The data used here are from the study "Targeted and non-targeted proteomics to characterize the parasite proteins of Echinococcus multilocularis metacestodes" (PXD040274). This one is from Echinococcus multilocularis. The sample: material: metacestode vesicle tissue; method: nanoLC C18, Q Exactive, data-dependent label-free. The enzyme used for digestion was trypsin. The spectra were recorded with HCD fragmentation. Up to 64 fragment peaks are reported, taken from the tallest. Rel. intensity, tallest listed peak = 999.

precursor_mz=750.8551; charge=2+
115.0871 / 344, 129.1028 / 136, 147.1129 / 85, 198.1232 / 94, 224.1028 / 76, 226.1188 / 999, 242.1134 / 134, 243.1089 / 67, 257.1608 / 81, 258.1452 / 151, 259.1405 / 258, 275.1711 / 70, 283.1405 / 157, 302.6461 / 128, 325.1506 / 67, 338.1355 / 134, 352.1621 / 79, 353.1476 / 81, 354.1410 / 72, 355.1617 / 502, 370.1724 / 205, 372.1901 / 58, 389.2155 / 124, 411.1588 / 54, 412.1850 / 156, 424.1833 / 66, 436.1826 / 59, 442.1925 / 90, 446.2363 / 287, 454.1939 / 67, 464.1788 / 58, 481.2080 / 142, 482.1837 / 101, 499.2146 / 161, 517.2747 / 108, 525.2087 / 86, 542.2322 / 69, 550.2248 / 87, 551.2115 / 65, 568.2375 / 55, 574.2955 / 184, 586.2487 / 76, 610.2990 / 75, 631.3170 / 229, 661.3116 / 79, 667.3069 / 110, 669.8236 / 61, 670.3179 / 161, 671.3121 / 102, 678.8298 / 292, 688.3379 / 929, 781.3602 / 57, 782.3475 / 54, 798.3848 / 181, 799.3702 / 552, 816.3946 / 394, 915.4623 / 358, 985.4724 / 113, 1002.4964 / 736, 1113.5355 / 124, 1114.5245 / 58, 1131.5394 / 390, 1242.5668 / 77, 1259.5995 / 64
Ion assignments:
147.1129	y1
275.1711	y2
389.2155	y3
446.2363	y4
517.2747	y5
574.2955	y6
631.3170	y7
688.3379	y8
816.3946	y9
915.4623	y10
1002.4964	y11
1131.5394	y12
1259.5995	y13
678.8298	y14++
242.1134	b3
370.1724	b4
499.2146	b5
586.2487	b6
129.1028	y1-H2O
257.1608	y2-H2O
258.1452	y2-NH3
372.1901	y3-NH3
671.3121	y8-NH3
799.3702	y9-NH3
985.4724	y11-NH3
1113.5355	y12-H2O
1242.5668	y13-NH3
669.8236	y14-H2O++
670.3179	y14-NH3++
224.1028	b3-H2O
352.1621	b4-H2O
353.1476	b4-NH3
481.2080	b5-H2O
482.1837	b5-NH3
568.2375	b6-H2O
667.3069	b7-H2O
198.1232	internal PQ-CO
226.1188	internal PQ
243.1089	internal NQ
283.1405	internal GPQ
355.1617	internal PQE
412.1850	internal GPQE
442.1925	internal PQES
Candidates:
#1 SGPQESVQGGGAGNQK	99%
Formula: C59H97N21O25; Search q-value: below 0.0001; Protein: Protein YIPF (A0A068Y276); Protein's organism: Echinococcus multilocularis; Order taken from the database: S1-G2